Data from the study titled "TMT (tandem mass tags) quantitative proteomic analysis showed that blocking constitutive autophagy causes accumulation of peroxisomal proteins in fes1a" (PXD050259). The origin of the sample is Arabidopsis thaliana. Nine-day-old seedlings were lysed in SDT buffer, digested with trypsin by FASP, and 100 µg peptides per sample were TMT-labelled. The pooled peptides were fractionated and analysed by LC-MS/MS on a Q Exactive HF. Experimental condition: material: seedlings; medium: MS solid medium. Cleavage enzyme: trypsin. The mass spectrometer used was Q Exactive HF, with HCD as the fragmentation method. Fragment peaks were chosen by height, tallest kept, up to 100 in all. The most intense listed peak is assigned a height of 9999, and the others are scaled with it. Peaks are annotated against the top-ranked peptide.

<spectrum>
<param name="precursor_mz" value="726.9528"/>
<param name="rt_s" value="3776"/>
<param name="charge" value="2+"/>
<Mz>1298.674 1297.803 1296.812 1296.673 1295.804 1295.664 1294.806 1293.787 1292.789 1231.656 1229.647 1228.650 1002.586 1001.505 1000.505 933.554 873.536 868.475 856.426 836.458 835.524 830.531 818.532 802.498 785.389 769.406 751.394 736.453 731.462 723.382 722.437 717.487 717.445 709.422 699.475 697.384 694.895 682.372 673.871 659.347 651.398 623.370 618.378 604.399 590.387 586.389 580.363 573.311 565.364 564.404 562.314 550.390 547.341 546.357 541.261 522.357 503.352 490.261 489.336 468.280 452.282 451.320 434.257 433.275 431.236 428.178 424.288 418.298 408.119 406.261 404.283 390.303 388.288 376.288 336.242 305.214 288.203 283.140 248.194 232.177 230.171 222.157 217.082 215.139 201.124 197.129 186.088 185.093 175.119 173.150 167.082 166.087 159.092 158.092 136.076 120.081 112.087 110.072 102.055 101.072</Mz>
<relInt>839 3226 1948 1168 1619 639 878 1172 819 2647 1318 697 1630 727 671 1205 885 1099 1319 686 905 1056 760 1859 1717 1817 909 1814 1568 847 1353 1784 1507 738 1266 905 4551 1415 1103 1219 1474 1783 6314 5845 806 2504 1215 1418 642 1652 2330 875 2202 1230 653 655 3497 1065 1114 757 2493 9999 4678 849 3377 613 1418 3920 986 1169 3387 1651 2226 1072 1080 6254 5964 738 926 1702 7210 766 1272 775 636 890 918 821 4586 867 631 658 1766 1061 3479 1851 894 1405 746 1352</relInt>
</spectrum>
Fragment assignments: y1 = 451.320; y2 = 580.363; y3 = 651.398; y4 = 722.437; y5 = 835.524; b1 = 418.298; b2 = 489.336; b3 = 618.378; b4 = 731.462; b5 = 802.498; b6 = 873.536; b7 = 1002.586; a1 = 390.303; a3 = 590.387; immonium E = 102.055; cleaved tag = 305.214
ID: (+304.21)-LAELAAEK(+304.21) 95%
Modifications: a TMTpro tag on the N-terminus and a TMTpro tag on K8
Theoretical neutral mass: 1451.8845 Da
Precursor mass error: +4.5 ppm
Share of listed intensity explained: 23%
Backbone bonds with an ion: 7 of 7
Neutral mass: 1451.891 Da
Order taken from the database: none